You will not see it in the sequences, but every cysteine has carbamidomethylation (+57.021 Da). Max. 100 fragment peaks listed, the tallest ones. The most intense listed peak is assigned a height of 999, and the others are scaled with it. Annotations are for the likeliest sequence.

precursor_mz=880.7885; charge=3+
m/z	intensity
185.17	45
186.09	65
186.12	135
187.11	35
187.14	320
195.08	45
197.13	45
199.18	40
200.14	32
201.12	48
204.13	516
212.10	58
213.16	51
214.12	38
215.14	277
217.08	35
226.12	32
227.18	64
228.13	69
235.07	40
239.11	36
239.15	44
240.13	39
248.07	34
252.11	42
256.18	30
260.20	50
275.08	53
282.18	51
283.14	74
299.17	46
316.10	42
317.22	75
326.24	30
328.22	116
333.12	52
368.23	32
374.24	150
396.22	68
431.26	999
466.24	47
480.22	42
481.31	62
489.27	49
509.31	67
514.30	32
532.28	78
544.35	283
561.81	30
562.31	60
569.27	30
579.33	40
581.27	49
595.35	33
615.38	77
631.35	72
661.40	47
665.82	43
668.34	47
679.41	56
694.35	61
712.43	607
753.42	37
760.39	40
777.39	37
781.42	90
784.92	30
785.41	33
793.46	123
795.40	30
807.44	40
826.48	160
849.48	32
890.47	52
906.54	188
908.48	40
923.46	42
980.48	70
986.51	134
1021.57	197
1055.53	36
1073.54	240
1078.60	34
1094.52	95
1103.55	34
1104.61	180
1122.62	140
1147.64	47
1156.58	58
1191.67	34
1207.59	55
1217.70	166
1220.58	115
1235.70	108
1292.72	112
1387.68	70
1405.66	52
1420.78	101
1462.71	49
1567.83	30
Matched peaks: 204.13 [y2], 317.22 [y3], 374.24 [y4], 431.26 [y5], 544.35 [y6], 615.38 [y7], 712.43 [y8], 826.48 [y9], 986.51 [y10], 1073.54 [y11], 1220.58 [y12], 1405.66 [y14], 215.14 [b2], 328.22 [b3], 679.41 [b6], 793.46 [b7], 906.54 [b8], 1021.57 [b9], 1122.62 [b10], 561.81 [b10(2+)], 1235.70 [b11], 1292.72 [b12], 1420.78 [b13], 186.12 [y2-18], 187.11 [y2-17], 1055.53 [y11-18], 1156.58 [y12-64], 665.82 [y13-18(2+)], 197.13 [b2-18], 661.40 [b6-18], 1104.61 [b10-18], 1217.70 [b11-18], 187.14 [a2], 186.09 [int(GQ)], 199.18 [int(LL-28)], 200.14 [int(NI-28)], 212.10 [int(NP)], 217.08 [int(DT)], 227.18 [int(LL)], 228.13 [int(NI)], 235.07 [int(M[Oxidation]S)], 239.11 [int(TH)], 248.07 [int(SC)], 252.11 [int(HN)], 275.08 [int(CN)], 282.18 [int(PAI)], 283.14 [int(NPA)], 299.17 [int(LGQ)], 333.12 [int(GQM[Oxidation])], 396.22 [int(NPAI)], 466.24 [int(LTHN)], 480.22 [int(HNID)], 509.31 [int(PAIGGI)]
Proposed peptides:
1. TLLLTHNIDTLGQM[Oxidation]SCNPAIGGIGK: 99%
Modified residues: oxidation on M14
Error: +1.0 ppm
Cleavages seen: 20 of 24
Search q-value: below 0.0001
Organism: Aliivibrio salmonicida
Measured neutral mass: 2639.344 Da
Residues whose order the peaks leave open: T1-L2, L4-H6, G24-K25

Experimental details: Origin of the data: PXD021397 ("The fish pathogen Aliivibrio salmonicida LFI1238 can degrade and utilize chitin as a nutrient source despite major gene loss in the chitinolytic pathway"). Material from Aliivibrio salmonicida LFI1238 was analysed. The study tests whether the fish pathogen Aliivibrio salmonicida LFI1238 can degrade and use chitin despite gene decay in its chitinolytic pathway. Proteomics was done on cultures grown on beta-chitin as the sole carbon source, split into supernatant, cell pellet and substrate-bound fractions, to detect the chitinase and lytic polysaccharide monooxygenases. Peptides were generated by digestion with trypsin. Fragment spectra were generated by HCD and measured on Q Exactive.